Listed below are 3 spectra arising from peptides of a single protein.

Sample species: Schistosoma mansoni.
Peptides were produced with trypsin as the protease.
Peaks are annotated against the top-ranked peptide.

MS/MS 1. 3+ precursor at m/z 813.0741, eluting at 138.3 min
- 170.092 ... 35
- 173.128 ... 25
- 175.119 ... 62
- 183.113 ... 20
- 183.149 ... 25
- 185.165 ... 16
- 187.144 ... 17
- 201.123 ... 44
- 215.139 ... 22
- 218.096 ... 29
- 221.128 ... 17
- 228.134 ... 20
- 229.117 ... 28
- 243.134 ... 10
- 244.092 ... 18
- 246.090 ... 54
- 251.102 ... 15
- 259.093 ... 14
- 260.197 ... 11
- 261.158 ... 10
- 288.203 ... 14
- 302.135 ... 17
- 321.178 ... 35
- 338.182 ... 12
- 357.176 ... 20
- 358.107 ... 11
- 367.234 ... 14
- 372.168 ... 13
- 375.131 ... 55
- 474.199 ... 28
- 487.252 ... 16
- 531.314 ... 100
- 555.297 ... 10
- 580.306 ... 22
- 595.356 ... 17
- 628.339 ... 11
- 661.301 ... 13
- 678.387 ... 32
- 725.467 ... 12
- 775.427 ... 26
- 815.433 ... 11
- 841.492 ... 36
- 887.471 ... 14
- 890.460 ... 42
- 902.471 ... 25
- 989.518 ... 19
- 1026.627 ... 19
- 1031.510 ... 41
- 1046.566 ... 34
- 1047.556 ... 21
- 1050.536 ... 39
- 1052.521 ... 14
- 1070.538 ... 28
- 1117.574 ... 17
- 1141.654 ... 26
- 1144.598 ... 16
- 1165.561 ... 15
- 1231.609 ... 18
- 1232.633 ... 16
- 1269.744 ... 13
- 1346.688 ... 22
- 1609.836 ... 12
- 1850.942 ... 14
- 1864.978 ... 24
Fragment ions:
  218.096 a2
  246.090 b2
  321.178 y3
  358.107 b3-NH3
  372.168 int. SHF
  375.131 b3
  474.199 b4
  531.314 y5
  678.387 y6
  815.433 y7
  902.471 y8
  1031.510 y9
  1144.598 y10
  1346.688 y12
  1850.942 y16
Suggested sequence: NMEVIKDNFTTIESHFPISSK
Certainty: confident
Other possibilities: none close

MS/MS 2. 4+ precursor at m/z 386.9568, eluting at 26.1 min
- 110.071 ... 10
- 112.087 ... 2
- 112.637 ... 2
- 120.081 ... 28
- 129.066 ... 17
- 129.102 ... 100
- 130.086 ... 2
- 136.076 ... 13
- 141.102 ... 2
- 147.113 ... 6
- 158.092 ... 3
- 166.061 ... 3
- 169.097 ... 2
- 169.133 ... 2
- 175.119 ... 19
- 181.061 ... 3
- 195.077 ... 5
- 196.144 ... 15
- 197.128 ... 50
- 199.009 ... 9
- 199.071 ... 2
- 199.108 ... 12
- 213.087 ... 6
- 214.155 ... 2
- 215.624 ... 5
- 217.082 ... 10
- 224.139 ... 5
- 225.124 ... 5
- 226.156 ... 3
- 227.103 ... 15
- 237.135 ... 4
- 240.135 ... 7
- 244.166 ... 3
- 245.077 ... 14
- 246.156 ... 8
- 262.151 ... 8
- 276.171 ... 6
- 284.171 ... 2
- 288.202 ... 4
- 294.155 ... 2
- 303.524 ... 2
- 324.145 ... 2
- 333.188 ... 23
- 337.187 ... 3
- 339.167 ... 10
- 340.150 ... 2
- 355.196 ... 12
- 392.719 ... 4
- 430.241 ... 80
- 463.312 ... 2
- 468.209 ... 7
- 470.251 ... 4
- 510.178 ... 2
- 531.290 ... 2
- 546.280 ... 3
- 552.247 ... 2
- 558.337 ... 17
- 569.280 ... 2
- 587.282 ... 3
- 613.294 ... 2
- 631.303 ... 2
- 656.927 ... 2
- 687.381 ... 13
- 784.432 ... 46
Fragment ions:
  112.087 immonium R-NH3
  120.081 immonium F
  141.102 int. PA-CO
  158.092 y1-NH3
  169.097 int. PA
  175.119 y1
  199.108 int. PE-CO
  214.155 a2
  215.624 y4²⁺
  217.082 int. DE-CO
  224.139 b2-H2O
  225.124 b2-NH3
  226.156 int. KP
  227.103 int. PE
  245.077 int. DE
  262.151 y2
  276.171 int. FK
  333.188 y3
  337.187 int. KPE-H2O
  339.167 b3-H2O
  340.150 b3-NH3
  355.196 int. KPE
  392.719 y7²⁺
  430.241 y4
  468.209 b4-H2O
  558.337 y5
  687.381 y6
  784.432 y7
Suggested sequence: QIDEFKPEKPASR
Certainty: confident
Other possibilities: none close

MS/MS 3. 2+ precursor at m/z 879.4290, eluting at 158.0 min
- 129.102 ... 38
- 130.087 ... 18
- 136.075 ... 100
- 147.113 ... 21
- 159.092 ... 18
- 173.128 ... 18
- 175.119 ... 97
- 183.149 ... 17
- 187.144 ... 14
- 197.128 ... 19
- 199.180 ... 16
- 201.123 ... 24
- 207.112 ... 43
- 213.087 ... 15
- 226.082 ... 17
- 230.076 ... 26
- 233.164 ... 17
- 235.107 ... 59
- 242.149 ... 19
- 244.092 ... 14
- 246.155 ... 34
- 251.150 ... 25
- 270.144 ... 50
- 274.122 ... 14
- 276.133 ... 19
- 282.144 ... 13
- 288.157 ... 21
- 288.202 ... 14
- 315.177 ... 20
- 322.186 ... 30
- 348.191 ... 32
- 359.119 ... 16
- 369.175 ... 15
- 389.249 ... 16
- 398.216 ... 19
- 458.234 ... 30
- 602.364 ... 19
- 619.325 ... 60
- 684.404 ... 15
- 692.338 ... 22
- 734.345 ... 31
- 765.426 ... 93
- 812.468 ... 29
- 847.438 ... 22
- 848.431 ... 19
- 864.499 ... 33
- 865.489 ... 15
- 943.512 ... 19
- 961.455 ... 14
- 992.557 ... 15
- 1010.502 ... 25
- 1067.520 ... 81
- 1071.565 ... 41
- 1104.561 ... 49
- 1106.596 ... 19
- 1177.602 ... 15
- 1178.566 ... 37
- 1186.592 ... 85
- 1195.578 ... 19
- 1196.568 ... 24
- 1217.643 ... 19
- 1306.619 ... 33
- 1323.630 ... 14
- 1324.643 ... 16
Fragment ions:
  136.075 immonium Y
  175.119 y1
  246.155 y2
  270.144 b3-H2O
  288.157 b3
  619.325 y5
  734.345 y6
  847.438 y7
  1010.502 y8
  1067.520 y9
  1178.566 y10-NH3
  1195.578 y10
  1306.619 y11-NH3
  1323.630 y11
  1324.643 y11+i
Suggested sequence: SSLFQQGYLDMIEAR
Certainty: confident
Other possibilities: none close
Likely interfering peptide: AYILQLNKEEEEANQVYQSVIR, charge 3, m/z 879.79; its peaks: b2 235.107, y2 288.202, b3 348.191, y5 602.364, y6 765.426, y7 864.499, y8 992.557, y9 1106.596

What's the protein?
Putative dynactin subunit (A0A3Q0KGS9).

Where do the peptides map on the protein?
QIDEFKPEKPASR (179-191), SSLFQQGYLDMIEAR (263-277), NMEVIKDNFTTIESHFPISSK (376-396).

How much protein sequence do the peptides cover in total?
Residues covered: 49; residues in the protein: 396; coverage: 12%.